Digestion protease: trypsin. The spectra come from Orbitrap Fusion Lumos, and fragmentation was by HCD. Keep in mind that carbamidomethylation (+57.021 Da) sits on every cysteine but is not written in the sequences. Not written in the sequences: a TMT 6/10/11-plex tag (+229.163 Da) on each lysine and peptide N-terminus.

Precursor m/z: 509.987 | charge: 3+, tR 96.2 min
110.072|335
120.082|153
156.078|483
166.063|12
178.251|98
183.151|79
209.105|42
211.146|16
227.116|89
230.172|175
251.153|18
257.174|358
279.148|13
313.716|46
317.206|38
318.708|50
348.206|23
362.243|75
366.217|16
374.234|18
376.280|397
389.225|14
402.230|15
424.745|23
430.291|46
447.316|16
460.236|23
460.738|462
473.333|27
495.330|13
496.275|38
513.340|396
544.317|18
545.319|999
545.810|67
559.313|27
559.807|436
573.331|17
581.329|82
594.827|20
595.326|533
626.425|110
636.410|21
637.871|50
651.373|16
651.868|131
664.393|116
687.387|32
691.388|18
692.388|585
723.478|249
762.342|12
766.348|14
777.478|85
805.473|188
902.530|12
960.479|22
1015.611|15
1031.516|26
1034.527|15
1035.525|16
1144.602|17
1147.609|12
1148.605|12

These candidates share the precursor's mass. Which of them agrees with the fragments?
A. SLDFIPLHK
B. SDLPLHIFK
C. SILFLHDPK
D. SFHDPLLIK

Choice A (SLDFIPLHK). A count of matched b and y ions gives 14 for A, 3 for B, 4 for C and 2 for D.

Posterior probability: 99%
Annotated peaks:
- 376.28: y1
- 513.34: y2
- 257.17: y2^2+
- 626.43: y3
- 313.72: y3^2+
- 723.48: y4
- 362.24: y4^2+
- 317.21: b1
- 430.29: b2
- 545.32: b3
- 692.39: b4
- 805.47: b5
- 902.53: b6
- 1015.61: b7
- 495.33: y2-H2O
- 664.39: a4
- 777.48: a5
- 183.15: internal IP-CO
- 211.15: internal IP
- 251.15: internal LH
- 348.21: internal PLH
- 110.07: imm(H)
- 120.08: imm(F)
- 230.17: intact tag